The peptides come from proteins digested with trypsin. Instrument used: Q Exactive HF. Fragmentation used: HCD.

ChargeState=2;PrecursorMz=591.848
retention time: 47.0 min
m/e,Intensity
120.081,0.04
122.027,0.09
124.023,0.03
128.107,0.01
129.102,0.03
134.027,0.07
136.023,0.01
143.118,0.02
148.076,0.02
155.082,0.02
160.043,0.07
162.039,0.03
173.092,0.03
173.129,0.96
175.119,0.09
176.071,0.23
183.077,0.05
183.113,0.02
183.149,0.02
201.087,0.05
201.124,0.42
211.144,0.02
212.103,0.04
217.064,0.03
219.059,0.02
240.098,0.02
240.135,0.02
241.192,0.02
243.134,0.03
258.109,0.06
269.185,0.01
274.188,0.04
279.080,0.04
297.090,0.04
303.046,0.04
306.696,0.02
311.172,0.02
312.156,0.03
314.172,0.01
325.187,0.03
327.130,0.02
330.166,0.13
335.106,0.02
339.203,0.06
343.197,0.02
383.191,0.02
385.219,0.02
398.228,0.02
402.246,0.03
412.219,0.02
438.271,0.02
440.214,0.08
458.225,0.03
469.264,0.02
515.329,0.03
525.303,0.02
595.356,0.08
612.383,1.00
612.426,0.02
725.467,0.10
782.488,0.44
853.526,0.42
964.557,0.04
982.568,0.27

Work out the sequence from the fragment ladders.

Precursor: m/z 591.848; charge: 2+; neutral mass: 1181.681 Da.

y series, read from the C-terminus, beginning at water plus a proton (19.018):
y1 175.119: +156.101 = R
y2 274.188: +99.069 = V
y3 402.246: +128.058 = Q
y4 515.329: +113.083 = L/I
y5 612.383: +97.054 = P
y6 725.467: +113.084 = L/I
y7 782.488: +57.021 = G
y8 853.526: +71.038 = A
y9 982.568: +129.042 = E
Intact peptide (MH+) less the final y ion: 200.12 = a gap that may be L/I + S, or T + V (this step gives no order)

b series read N-terminus first; origin at a proton (1.007):
b2 201.124: +200.117 = a gap that may be L/I + S, or T + V (this step gives no order)
b3 330.166: +129.042 = E
b ion 458.225: +128.059 = a gap that may be Q, or A + G (this step gives no order)

Sequence with mass gaps: [200.117]EAGLPLQVR. L stands for leucine or isoleucine, which have the same mass.

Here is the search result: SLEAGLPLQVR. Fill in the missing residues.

SL accounts for the 200.117 gap (calc. 200.116).
Total: 1181.677 Da calculated, 1181.681 Da from the precursor.

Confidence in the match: 99%
Interpreted peaks: 175.119: y1 +R, 274.188: y2 +V, 402.246: y3 +Q, 515.329: y4 +L, 612.383: y5 +P, 306.696: y5^2, 725.467: y6 +L, 782.488: y7 +G, 853.526: y8 +A, 982.568: y9 +E, 201.124: b2 +SL, 330.166: b3 +E, 458.225: b5 +AG, 385.219: y3-NH3, 595.356: y5-NH3, 964.557: y9-H2O, 183.113: b2-H2O, 312.156: b3-H2O, 383.191: b4-H2O, 440.214: b5-H2O, 173.129: a2, 173.092: EA-CO internal, 183.077: EA-H2O internal, 183.149: LP-CO internal, 201.087: EA internal, 211.144: LP internal, 240.098: EAG-H2O internal, 243.134: LE internal, 258.109: EAG internal, 314.172: LEA internal, 339.203: PLQ internal, 438.271: PLQV internal